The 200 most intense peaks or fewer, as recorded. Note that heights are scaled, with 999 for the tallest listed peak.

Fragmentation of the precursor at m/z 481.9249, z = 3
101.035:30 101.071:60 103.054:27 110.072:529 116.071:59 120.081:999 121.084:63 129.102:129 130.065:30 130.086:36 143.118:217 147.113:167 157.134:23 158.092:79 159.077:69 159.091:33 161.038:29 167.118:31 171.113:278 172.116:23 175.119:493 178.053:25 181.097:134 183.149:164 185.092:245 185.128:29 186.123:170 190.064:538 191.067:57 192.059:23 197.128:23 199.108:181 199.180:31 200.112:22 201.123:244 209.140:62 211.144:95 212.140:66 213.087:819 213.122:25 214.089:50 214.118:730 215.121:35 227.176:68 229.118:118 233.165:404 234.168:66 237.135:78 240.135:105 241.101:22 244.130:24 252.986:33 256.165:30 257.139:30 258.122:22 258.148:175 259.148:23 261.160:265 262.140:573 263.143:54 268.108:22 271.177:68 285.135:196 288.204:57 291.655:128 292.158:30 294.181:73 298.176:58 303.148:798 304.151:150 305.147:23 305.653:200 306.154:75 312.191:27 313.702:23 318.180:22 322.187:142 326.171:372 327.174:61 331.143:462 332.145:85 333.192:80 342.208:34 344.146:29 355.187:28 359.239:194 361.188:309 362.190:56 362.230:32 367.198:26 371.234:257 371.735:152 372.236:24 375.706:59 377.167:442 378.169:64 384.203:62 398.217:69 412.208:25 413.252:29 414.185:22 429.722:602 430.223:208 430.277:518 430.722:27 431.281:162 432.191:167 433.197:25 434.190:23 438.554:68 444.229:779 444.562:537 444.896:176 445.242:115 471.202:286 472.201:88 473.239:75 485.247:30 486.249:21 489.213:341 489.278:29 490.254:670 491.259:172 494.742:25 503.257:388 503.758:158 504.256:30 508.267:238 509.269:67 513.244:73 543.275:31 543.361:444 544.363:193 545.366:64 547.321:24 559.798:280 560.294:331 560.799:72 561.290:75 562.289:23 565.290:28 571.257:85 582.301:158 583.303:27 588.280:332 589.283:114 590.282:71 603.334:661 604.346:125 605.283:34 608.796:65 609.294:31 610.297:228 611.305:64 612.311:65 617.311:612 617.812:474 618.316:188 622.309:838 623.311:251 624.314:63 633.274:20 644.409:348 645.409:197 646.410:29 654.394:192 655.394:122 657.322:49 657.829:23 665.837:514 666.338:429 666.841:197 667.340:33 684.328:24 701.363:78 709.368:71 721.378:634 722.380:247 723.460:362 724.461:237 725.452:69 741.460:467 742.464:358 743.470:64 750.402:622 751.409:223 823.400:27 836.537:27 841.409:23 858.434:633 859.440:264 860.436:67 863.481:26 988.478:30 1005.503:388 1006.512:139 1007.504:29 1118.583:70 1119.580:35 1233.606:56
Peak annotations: 110.07 [imm(H)] | 120.08 [imm(F)] | 121.08 [imm(F) isotope] | 158.09 [y1-NH3] | 159.09 [imm(W)] | 175.12 [y1] | 183.15 [a2] | 211.14 [b2] | 298.18 [a3] | 303.15 [y4-NH3 2+] | 322.19 [y2] | 326.17 [b3] | 327.17 [b3 isotope] | 361.19 [y5 2+] | 384.20 [int FHV] | 398.22 [int IFH] | 429.72 [y6 2+] | 430.22 [y6 2+ isotope] | 430.72 [y6 2+ 2nd isotope] | 444.23 [y10 3+] | 444.56 [y10 3+ isotope] | 444.90 [y10 3+ 2nd isotope] | 473.24 [int PDIF] | 490.25 [y3-H2O] | 491.26 [y3-H2O isotope] | 494.74 [y7-NH3 2+] | 503.26 [y7 2+] | 503.76 [y7 2+ isotope] | 504.26 [y7 2+ 2nd isotope] | 508.27 [y3] | 509.27 [y3 isotope] | 513.24 [int DIFH] | 559.80 [y8 2+] | 605.28 [y4-NH3] | 608.80 [y9-NH3 2+] | 609.29 [y9-NH3 2+ isotope] | 610.30 [int PDIFH] | 611.31 [int PDIFH isotope] | 617.31 [y9 2+] | 617.81 [y9 2+ isotope] | 618.32 [y9 2+ 2nd isotope] | 622.31 [y4] | 623.31 [y4 isotope] | 624.31 [y4 2nd isotope] | 657.32 [y10-NH3 2+] | 657.83 [y10-NH3 2+ isotope] | 665.84 [y10 2+] | 666.34 [y10 2+ isotope] | 666.84 [y10 2+ 2nd isotope] | 667.34 [y10 2+ 3rd isotope] | 709.37 [int PDIFHV] | 721.38 [y5] | 722.38 [precursor 2+] | 841.41 [y6-NH3] | 858.43 [y6] | 859.44 [y6 isotope] | 860.44 [y6 2nd isotope] | 988.48 [y7-NH3] | 1005.50 [y7] | 1006.51 [y7 isotope] | 1118.58 [y8] | 1119.58 [y8 isotope] | 1233.61 [y9]
Best match: LPDIFHVNWFR, 99%
Formula: C71H98N18O15 | Precursor error: +4.8 ppm | Intensity explained: 46% | Cleavages seen: 10 of 10 | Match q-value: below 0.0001 | Protein match: phosphoenolpyruvate carboxykinase (GTP) (NEMVEDRAFT_v1g103590, A7S418) | Protein positions: 507-517 | Residues the ladder does not order: none

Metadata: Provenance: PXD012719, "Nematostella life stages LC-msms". Material from Nematostella vectensis was analysed. The digesting enzyme was trypsin. Acquired on Q Exactive with HCD.